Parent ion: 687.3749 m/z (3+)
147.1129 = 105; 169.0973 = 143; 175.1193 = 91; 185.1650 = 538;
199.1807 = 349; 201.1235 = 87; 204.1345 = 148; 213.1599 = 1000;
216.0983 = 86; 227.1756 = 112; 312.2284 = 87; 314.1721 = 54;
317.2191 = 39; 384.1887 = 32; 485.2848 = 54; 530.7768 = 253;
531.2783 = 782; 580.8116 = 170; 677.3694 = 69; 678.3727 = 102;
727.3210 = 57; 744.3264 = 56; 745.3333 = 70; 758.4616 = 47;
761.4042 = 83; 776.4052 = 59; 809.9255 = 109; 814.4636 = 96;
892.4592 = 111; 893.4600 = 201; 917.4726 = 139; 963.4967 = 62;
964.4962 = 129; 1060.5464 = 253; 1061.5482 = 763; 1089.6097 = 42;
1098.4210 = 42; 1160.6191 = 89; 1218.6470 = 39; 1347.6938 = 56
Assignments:
| m/z | ion |
|---|---|
| 147.1129 | y1 |
| 199.1807 | a2 |
| 227.1756 | b2 |
| 809.9255 | y14^2 |
| 917.4726 | y16^2 |
| 1089.6097 | y9 |
| 1218.6470 | y10 |
| 1347.6938 | y11 |
Leading candidate: LISQGTIEESMLKINQQK
Probability: 0.90
Calculated monoisotopic mass: 2059.0983 Da
Bonds covered: 6 of 17
Observed mass: 2059.103 Da
Another precursor seems to contribute: LVVPASQCGSLIGK, 2+, precursor 686.39. Ions: y2 204.1345, b2 213.1599, b3 312.2284, y3 317.2191, y7 677.3694, y9 892.4592, y10 963.4967, y11 1060.5464

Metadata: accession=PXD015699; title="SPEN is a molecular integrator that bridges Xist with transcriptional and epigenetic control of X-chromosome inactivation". The biological source of the sample is Mus musculus. Protease used: trypsin. Recorded with HCD fragmentation (instrument: Q Exactive HF-X).